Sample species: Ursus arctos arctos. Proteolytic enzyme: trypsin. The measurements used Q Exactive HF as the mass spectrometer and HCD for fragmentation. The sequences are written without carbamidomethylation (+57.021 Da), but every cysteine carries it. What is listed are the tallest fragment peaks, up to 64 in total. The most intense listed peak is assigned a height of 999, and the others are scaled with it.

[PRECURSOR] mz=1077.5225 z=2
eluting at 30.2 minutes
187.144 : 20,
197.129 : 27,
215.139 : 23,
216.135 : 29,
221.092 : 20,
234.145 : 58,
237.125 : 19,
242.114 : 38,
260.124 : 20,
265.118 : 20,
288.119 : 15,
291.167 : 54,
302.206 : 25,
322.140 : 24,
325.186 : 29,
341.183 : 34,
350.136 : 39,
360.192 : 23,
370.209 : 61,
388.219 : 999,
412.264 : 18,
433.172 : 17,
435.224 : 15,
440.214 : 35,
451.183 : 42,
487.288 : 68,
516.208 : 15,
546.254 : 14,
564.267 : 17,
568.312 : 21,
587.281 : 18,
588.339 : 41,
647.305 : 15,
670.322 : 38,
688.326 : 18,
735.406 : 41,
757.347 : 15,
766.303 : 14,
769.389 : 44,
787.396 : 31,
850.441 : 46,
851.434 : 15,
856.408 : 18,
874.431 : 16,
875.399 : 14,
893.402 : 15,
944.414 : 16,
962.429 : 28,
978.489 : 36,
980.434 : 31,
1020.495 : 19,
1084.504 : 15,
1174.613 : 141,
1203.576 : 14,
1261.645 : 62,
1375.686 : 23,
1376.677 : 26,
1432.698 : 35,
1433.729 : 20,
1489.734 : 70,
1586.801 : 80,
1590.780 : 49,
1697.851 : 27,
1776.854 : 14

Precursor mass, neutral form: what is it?
2153.030 Da [(m/z − 1.00728) × 2].

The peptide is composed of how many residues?
21 residues in total.

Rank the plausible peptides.
ITYGETGGNSPVQDFTVPGSK (0.99)

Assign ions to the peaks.
a2 = 187.144 | b2-H2O = 197.129 | b2 = 215.139 | y2-H2O = 216.135 | YG internal = 221.092 | y2 = 234.145 | TY-CO internal = 237.125 | PGS internal = 242.114 | TY internal = 265.118 | GET internal = 288.119 | y3 = 291.167 | TYG internal = 322.140 | PVQ internal = 325.186 | YGE internal = 350.136 | b3-H2O = 360.192 | y4-H2O = 370.209 | y4 = 388.219 | b4 = 435.224 | PVQD internal = 440.214 | TYGE internal = 451.183 | y5 = 487.288 | b5-H2O = 546.254 | b5 = 564.267 | PVQDF internal = 587.281 | y6 = 588.339 | b6-H2O = 647.305 | PVQDFT internal = 688.326 | y7 = 735.406 | b9-H2O = 875.399 | b9 = 893.402 | b10-H2O = 962.429 | y9 = 978.489 | b10 = 980.434 | y11 = 1174.613 | y12 = 1261.645 | y13 = 1375.686 | y14 = 1432.698 | y15 = 1489.734 | y16 = 1590.780 | y18 = 1776.854
Further peaks fit a co-eluting peptide: SPVGVQPILNEHTFCAGLSK, 2+, precursor 1077.56. Ions: b4 = 341.183 | b6 = 568.312 | y9 = 1020.495 | y14 = 1586.801